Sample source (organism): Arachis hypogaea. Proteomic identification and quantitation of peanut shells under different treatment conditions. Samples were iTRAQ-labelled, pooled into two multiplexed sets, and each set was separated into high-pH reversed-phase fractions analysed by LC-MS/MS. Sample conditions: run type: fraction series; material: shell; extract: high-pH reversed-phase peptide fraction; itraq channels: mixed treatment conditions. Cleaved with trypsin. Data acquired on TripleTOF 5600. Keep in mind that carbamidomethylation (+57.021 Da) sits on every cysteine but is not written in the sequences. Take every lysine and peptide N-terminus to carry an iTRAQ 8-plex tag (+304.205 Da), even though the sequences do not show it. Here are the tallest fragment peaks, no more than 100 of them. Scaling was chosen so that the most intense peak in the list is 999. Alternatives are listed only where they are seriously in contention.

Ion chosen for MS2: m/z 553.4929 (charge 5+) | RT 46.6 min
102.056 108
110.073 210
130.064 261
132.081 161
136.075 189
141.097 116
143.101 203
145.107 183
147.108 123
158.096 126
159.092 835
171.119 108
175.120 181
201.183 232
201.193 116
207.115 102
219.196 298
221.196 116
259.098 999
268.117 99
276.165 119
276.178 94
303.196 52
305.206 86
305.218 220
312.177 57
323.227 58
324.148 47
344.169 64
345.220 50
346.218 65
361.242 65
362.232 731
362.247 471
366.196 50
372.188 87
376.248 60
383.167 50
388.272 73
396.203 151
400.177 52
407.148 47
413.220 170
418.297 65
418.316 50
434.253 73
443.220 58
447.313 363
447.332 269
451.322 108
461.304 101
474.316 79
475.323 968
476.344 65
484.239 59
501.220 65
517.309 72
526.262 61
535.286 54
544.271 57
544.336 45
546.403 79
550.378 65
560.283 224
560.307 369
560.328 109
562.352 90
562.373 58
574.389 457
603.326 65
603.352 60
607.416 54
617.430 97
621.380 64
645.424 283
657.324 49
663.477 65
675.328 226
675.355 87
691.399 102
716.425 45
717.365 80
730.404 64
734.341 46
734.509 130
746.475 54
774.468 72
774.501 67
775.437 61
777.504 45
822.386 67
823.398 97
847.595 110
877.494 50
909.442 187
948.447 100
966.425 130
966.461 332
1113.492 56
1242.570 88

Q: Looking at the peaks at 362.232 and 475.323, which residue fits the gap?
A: A difference of 113.091 is observed; it matches leucine or isoleucine (L/I), residue mass 113.084.

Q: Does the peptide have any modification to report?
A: No, nothing to report.

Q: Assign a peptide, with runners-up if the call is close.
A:
#1 GLVAEWKEEFGSFDFHTR: 0.99

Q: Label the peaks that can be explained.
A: Imm-H at 110.07 | Imm-W at 159.09 | y1 at 175.12 | y3^2 at 207.12 | y2 at 276.17 | b1 at 362.23 | y3-NH3 at 396.20 | y3 at 413.22 | b2 at 475.32 | y4 at 560.28 | b3 at 574.39 | a4 at 617.43 | b4 at 645.42 | y5 at 675.33 | b5 at 774.47 | y6 at 822.39 | y8-H2O at 948.45 | y8 at 966.43 | y9 at 1113.49 | y10 at 1242.57

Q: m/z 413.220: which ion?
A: That peak, m/z 413.220, is y3: the last 3 residues (HTR), charge 1+.

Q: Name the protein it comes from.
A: Amine oxidase domain-containing protein (Ahy_A07g036898, A0A445CHA8), residues 84 to 101.

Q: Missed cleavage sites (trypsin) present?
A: The sequence shows 1: after K7.